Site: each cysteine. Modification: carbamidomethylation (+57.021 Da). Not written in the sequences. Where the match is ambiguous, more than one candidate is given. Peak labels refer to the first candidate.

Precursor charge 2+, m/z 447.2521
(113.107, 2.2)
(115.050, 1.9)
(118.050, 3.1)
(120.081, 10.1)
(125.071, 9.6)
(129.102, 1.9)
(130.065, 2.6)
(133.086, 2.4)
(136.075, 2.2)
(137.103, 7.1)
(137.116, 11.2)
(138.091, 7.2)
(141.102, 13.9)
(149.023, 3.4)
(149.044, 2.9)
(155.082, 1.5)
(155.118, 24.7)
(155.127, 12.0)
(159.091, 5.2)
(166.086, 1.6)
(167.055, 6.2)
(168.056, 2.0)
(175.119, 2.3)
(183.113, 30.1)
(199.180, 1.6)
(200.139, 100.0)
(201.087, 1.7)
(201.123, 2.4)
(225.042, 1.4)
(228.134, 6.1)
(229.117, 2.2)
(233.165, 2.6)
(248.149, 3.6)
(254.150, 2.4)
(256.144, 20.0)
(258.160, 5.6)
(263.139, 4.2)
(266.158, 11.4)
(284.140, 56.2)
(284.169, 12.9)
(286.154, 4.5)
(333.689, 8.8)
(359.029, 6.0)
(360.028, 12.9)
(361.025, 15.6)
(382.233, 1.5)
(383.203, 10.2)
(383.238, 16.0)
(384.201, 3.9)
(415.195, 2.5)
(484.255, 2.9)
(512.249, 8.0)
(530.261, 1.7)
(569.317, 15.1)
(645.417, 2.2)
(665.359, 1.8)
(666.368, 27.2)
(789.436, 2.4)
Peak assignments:
y1 155.127
y2 284.169
y3 383.238
y4 569.317
y5 666.368
y5++ 333.689
b2 228.134
y1-H2O 137.116
y2-H2O 266.158
a2 200.139
internal-WVE 415.195
internal-PWVE 512.249
immonium W 159.091
Suggested sequence: NLPWVEK[+8.0142]
Probability correct: 0.99
PTMs: a heavy SILAC label on K7; Formula: C36[13C]6H64N8[15N]2O11; Calculated mass: 892.4898 Da; Precursor error: -0.2 ppm; Share of listed intensity explained: 43%; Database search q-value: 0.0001; Measured neutral mass: 892.490 Da

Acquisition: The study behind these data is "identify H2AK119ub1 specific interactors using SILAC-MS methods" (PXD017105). Origin (species): Homo sapiens. SILAC-labelled 293T nuclear extract; pull-down with biotinylated H2A or H2AK119ub1 mononucleosomes on streptavidin beads; light and heavy eluates combined, in-gel digested; nano-LC-MS/MS on Easy nLC 1000 with Q Exactive. Sample details: strain: HEK293T; material: nuclear extract pull-down; extract: mononucleosome pull-down, in-gel digest; bait: H2AK119ub1 mononucleosome and unmodified H2A mononucleosome mixed. The digestion used trypsin. The instrument in this experiment was Q Exactive; ions were fragmented by HCD.